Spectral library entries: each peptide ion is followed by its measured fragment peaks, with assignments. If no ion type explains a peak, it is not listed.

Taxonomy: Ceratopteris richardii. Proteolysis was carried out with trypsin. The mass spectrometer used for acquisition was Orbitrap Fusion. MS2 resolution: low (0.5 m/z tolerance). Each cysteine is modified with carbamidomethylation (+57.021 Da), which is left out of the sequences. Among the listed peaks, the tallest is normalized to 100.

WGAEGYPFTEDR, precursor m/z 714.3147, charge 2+
244.1: 3 (b2)
315.1: 7 (b3)
444.2: 10 (b4)
520.1: 6 (y4)
636.2: 6 (a6)
646.2: 8 (b6-H2O)
664.2: 27 (b6)
665.2: 14 (b6 isotope)
705.5: 21 (p-H2O++)
764.3: 100 (y6)
765.3: 43 (y6 isotope)
890.4: 3 (b8-H2O)
927.3: 17 (y7)
928.4: 7 (y7 isotope)
984.4: 38 (y8)
985.3: 17 (y8 isotope)
1113.5: 13 (y9)
1114.4: 7 (y9 isotope)
1184.5: 7 (y10)
1185.7: 4 (y10 isotope)
1241.5: 4 (y11)
1242.5: 3 (y11 isotope)
Reliability: almost certain, 99%